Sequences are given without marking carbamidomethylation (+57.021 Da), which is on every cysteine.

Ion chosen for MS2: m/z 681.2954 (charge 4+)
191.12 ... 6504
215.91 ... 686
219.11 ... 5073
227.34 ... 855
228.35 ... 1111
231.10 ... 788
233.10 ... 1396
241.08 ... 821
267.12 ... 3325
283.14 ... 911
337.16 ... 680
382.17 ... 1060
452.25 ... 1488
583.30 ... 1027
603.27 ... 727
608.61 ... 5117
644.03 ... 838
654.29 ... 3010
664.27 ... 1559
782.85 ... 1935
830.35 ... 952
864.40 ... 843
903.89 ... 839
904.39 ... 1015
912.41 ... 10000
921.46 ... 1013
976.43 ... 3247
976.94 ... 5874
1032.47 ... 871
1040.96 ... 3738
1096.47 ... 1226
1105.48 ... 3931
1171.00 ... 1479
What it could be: {"AFYMEEGAPYCERDYEKMFGTK": "highly likely"}
Modifications: only the fixed ones
Chemical formula: C121H172N28O38S3
Monoisotopic mass: 2721.1549 Da
Cleavages seen: 8 of 21
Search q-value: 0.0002
Taxon: Mus musculus
Order not shown by the fragments: A1-F2, G7-A8, P9-K17, F19-K22
Fragment annotation:
452.25	y4
583.30	y5
912.41	y14²⁺
608.61	y14³⁺
976.43	y16²⁺
1040.96	y17²⁺
1105.48	y18²⁺
1171.00	y19²⁺
219.11	b2
382.17	b3
283.14	y5-H2O²⁺
903.89	y14-NH3²⁺
1096.47	y18-H2O²⁺
191.12	a2
904.39	y14-NH3²⁺ iso1
976.94	y16²⁺ iso1

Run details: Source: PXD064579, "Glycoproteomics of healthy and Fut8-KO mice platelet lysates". Sample origin: Mus musculus. Sample details: material: platelet lysate; extract: HILIC glycopeptide enrichment of tryptic peptides. Proteolysis was carried out with trypsin. Fragment spectra were generated by HCD and measured on Orbitrap Exploris 480.